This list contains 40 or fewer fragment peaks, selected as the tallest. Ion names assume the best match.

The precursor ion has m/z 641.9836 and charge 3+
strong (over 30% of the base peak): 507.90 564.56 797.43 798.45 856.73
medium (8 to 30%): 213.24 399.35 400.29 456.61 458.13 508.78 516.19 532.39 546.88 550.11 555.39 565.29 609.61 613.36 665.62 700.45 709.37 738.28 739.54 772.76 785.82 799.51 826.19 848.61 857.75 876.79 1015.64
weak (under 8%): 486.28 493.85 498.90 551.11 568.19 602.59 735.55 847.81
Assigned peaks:
613.36  y4
700.45  y5
797.43  y6
399.35  y6²⁺
856.73  y14²⁺
213.24  b2
507.90  b9²⁺
564.56  b10²⁺
498.90  b9-H2O²⁺
555.39  b10-H2O²⁺
798.45  y6 13C
Likeliest peptide: VLSRPNAM[+15.9949]ELPSM[+15.9949]YQR
ID confidence: 0.40

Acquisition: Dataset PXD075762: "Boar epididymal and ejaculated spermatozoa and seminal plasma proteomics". Sample: Sus scrofa domesticus. Experimental condition: strain: Pietrain; material: epididymal spermatozoa; health: mature fertile; fraction: gel band 17; extract: SDS extraction, SDS-PAGE in-gel tryptic digest. Proteins were digested with trypsin. The mass spectrometer used was LTQ Orbitrap Velos, with CID as the fragmentation method. Fragment tolerance: 0.5 m/z.